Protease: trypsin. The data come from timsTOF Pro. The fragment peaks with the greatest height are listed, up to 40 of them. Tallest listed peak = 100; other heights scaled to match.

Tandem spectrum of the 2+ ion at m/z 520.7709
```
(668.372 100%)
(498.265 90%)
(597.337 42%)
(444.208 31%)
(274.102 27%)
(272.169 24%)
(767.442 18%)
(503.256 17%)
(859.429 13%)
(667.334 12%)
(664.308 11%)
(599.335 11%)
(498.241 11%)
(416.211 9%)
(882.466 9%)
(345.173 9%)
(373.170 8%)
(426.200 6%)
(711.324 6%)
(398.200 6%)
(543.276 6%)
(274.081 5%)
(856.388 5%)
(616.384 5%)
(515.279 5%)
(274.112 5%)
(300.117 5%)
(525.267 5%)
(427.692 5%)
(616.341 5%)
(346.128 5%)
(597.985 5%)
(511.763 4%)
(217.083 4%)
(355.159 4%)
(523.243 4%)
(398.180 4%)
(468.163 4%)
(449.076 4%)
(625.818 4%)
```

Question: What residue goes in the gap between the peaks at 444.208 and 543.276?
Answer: For a gap of 99.068, the match is valine (V), with residue mass 99.068.

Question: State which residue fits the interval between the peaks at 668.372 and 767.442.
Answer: The gap amounts to 99.070; the matching residue is valine (V) at residue mass 99.068.

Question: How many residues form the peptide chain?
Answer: Number of residues: 10.

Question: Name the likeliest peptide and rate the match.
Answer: TGDVAVPEPR
ID confidence: 99%

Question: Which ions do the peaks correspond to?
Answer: y2 +PR at 272.169 | y4 +PE at 498.265 | y5 +V at 597.337 | y6 +A at 668.372 | y7 +V at 767.442 | y8 +D at 882.466 | b3 +TGD at 274.102 | b4 +V at 373.170 | b5 +A at 444.208 | b6 +V at 543.276 | b4-H2O at 355.159 | b5-H2O at 426.200 | b6-H2O at 525.267 | a5 at 416.211 | a6 at 515.279 | parent-H2O²⁺ at 511.763

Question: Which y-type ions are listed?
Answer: y2, y4, y5, y6, y7 and y8.

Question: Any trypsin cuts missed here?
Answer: The peptide contains none.

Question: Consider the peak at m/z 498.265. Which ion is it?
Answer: The ion y4 gives the peak at m/z 498.265; it corresponds to the last 4 residues (PEPR), charge 1+.

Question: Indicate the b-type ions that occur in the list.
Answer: b3, b4, b5 and b6.